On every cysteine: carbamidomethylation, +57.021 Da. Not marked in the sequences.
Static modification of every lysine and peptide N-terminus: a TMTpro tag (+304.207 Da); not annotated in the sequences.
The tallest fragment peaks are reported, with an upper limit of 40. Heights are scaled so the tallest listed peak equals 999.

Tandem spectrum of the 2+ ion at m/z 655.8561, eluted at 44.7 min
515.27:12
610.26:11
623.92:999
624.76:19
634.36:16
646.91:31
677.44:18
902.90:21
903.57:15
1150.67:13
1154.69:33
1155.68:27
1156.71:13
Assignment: SVGEAM(+15.99)AIGR
ID confidence: 0.60
Next best: nothing close
Fragment annotation: 646.91 is p-H2O²⁺

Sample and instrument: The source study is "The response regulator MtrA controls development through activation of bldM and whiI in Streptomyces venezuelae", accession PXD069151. Organism of origin: Streptomyces venezuelae. The sample: strain: NRRL B-65442; material: mycelium from agar colonies; time: 5 days; mixed channels: wild type and mtrA deletion, each on MYM agar and R2YE agar; genome: NZ_CP018074.1. The peptides result from digestion with trypsin. Fragmentation: CID; instrument: Orbitrap Eclipse. Fragment masses are of low resolution, good to about 0.5 m/z.